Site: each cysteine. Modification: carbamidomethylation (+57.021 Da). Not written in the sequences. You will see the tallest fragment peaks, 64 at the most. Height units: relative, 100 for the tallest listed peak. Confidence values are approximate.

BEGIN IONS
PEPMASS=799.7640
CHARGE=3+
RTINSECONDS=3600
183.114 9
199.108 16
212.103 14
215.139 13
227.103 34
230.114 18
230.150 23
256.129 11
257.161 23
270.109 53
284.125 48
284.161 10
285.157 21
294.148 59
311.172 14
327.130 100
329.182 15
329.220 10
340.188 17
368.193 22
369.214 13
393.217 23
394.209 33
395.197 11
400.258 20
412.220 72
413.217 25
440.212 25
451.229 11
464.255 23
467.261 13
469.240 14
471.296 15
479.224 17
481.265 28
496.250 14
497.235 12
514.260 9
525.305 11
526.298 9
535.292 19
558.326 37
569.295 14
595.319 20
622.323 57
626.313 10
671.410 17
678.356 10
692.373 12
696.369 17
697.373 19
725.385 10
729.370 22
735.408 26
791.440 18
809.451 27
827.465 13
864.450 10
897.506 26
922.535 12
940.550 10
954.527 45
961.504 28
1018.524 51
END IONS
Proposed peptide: AGGVQTVTLIPGDGIGPEISAAVM[Oxidation]K
Confidence in the match: very high
Could also be: nothing close
PTMs: oxidation on M24
Molecular formula: C104H177N27O35S
Error: +3.4 ppm
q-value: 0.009
Taxon: Felis catus
Precursor neutral mass: 2396.270 Da
Residues the ladder does not order: A1-V4, V7-L9, P11-I15, M24-K25
Identified fragments:
internal SAA-H2O: 212.103
internal SAA: 230.114
y2-CH4SO: 230.150
a4: 257.161
internal PGD: 270.109
internal GPE: 284.125
b4: 285.157
y2: 294.148
internal VQT-H2O: 311.172
internal PGDG: 327.130
internal VQT: 329.182
y3-CH4SO: 329.220
internal PEI: 340.188
y3: 393.217
y4-CH4SO: 400.258
b5: 413.217
internal PGDGI: 440.212
y4: 464.255
y5-CH4SO: 471.296
b6-H2O: 496.250
b6-NH3: 497.235
b6: 514.260
y5: 535.292
y6-CH4SO: 558.326
internal PEISAA: 569.295
b7-H2O: 595.319
y6: 622.323
y7-CH4SO: 671.410
b8-H2O: 696.369
y15-CH4SO²⁺: 697.373
y15²⁺: 729.370
y7: 735.408
b9-H2O: 809.451
b9: 827.465
y8: 864.450
y9-CH4SO: 897.506
b10-H2O: 922.535
b10: 940.550
y10-CH4SO: 954.527
y9: 961.504
y10: 1018.524

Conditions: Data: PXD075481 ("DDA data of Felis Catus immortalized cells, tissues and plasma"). The analysed material came from Felis catus. Enzyme: trypsin. Mass spectrometer: Q Exactive HF. Fragmentation method: HCD.